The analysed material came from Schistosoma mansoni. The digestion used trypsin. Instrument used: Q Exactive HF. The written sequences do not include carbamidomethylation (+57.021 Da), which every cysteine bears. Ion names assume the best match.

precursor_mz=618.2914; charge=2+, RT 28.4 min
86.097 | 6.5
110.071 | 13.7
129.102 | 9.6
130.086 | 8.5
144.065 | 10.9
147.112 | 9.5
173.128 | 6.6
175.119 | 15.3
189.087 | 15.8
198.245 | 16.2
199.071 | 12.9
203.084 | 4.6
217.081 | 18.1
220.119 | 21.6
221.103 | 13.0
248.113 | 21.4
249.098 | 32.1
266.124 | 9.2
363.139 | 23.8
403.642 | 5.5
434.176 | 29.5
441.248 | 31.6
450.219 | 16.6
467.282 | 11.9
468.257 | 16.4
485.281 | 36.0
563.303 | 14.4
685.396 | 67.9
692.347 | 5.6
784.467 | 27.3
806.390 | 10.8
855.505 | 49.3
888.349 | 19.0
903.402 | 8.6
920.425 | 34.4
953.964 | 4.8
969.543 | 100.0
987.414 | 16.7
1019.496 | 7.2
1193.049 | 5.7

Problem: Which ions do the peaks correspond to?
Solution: y1 +K 147.11, y4 +SES 450.22, y5 +L 563.30, y6 +E 692.35, y7 +N 806.39, y8 +N 920.43, y9 +V 1019.50, b2 +DT 217.08, y1-H2O 129.10, y1-NH3 130.09, y8-NH3 903.40, b2-H2O 199.07, a2 189.09, imm L/I 86.10

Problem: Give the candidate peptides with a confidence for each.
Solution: DTVNNELSESK (very high)
Another precursor seems to contribute: QHNAVSIPVNR, 2+, precursor 617.83. Ions: y1 175.12, b2 266.12, y4 485.28, y6 685.40, y7 784.47, y8 855.51, y9 969.54